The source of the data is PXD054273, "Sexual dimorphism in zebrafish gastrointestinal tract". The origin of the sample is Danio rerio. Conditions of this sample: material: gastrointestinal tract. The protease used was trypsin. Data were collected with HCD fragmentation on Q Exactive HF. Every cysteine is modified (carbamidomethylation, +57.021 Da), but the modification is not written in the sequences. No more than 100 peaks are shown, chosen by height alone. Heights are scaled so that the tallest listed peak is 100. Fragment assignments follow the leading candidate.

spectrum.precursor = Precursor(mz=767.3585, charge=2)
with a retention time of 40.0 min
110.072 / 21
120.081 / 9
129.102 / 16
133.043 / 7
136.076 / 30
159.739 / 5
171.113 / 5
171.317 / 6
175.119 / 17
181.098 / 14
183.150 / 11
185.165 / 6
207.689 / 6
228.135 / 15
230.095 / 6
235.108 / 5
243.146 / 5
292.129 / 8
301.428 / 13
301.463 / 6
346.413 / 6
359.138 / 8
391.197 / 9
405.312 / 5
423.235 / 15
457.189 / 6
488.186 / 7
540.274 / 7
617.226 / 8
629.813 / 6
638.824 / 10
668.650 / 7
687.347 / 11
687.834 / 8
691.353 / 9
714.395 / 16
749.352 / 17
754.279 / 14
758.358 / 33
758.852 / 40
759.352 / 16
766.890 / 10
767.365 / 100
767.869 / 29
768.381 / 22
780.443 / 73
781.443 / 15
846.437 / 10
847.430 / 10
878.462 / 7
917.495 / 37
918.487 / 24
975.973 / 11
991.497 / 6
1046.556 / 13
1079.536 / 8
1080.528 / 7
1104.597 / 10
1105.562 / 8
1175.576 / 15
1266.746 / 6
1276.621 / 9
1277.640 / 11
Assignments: y1 (175.119), y3 (423.235), y6 (780.443), y7 (917.495), y8 (1046.556), y9 (1175.576), y10 (1276.621), y10++ (638.824), y11++ (687.347), b3 (359.138), b4 (488.186), b5 (617.226), b6 (754.279), y10-H2O++ (629.813), a1 (133.043), a2 (230.095), precursor-H2O++ (758.358), precursor-NH3++ (758.852), precursor++ (767.365), immonium H (110.072), immonium F (120.081), precursor-NH3++ isotope (759.352), precursor++ isotope (767.869), y6 isotope (781.443)
Likeliest peptide: CPTEEHPFIFTR, probability 0.99
Modified residues: only the fixed ones
Molecular formula: C69H100N18O20S
Error: -3.7 ppm
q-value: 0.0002
Species: Danio rerio
Measured neutral mass: 1532.702 Da
Residues whose order the peaks leave open: P7-I9, F10-T11